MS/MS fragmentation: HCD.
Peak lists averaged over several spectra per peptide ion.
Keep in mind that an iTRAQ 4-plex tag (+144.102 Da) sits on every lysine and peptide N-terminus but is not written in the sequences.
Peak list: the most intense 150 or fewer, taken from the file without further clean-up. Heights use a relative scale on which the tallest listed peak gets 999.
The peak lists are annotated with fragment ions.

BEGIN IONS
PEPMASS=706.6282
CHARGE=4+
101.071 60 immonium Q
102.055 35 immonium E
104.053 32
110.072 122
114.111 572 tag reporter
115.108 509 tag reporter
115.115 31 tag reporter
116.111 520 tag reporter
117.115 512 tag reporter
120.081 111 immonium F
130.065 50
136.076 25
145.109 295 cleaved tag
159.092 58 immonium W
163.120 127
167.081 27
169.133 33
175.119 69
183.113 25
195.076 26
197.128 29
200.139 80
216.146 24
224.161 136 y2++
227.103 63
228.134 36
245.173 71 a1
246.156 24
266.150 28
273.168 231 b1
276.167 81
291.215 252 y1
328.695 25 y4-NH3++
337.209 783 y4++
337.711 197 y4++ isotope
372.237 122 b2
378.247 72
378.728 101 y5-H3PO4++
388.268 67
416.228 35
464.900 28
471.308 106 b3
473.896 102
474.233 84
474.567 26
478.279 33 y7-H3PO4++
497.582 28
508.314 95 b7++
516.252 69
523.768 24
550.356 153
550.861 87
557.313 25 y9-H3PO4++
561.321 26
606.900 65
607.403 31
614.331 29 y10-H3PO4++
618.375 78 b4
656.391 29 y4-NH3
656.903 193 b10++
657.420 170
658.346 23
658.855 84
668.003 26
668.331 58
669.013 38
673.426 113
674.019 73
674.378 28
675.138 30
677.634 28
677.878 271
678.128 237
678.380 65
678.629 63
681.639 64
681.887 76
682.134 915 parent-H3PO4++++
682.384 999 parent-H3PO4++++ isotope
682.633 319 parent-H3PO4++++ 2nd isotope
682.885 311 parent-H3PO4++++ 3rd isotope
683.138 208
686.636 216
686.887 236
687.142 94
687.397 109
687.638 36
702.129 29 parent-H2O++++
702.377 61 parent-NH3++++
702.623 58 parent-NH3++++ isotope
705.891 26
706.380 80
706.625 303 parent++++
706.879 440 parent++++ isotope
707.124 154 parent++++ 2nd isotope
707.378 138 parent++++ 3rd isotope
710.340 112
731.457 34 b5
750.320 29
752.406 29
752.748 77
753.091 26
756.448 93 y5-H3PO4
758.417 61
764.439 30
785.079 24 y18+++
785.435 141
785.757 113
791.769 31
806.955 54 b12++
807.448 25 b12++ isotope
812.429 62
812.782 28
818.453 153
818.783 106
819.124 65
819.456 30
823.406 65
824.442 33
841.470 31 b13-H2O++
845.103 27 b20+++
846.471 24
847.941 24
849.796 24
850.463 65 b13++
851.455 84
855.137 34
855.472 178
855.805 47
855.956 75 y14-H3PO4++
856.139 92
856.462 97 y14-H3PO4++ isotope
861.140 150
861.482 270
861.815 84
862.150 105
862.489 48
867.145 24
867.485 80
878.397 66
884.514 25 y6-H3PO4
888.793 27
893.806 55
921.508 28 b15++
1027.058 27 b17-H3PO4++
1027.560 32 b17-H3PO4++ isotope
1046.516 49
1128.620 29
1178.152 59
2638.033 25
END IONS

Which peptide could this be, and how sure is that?
* QVVFLQRPVTWNSAAQT[Phospho]PERK (confidence 99%)

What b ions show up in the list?
b1, b2, b3, b4, b5, b7, b10, b12, b13, b15 and b20.